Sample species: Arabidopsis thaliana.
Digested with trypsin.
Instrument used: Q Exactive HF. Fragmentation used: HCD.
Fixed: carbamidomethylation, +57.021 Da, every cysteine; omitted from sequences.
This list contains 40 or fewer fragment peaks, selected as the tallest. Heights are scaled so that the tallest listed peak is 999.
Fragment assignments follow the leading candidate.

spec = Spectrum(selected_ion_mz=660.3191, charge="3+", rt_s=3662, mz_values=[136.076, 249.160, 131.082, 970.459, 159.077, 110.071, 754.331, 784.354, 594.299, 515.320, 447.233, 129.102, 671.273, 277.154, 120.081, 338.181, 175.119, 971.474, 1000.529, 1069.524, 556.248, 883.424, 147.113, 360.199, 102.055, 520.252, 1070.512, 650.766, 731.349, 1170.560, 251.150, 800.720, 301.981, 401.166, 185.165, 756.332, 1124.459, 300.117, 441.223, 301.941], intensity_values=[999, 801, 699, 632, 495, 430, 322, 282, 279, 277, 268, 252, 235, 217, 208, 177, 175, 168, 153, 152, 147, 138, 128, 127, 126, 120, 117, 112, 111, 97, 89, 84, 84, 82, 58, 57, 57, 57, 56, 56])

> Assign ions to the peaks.
175.119 y1 +R, 441.223 y3 +EH, 556.248 y4 +D, 671.273 y5 +D, 784.354 y6 +I, 883.424 y7 +V, 970.459 y8 +S, 1069.524 y9 +V, 1170.560 y10 +T, 277.154 b2 +LY, 249.160 a2, 102.055 immonium E, 110.071 immonium H, 136.076 immonium Y

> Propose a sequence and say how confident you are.
LYDTTTNTVSVIDDEHR 0.99

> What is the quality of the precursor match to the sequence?
Using the theoretical m/z of 660.3166, one obtains an error of +3.8 ppm.

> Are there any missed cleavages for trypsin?
None were missed.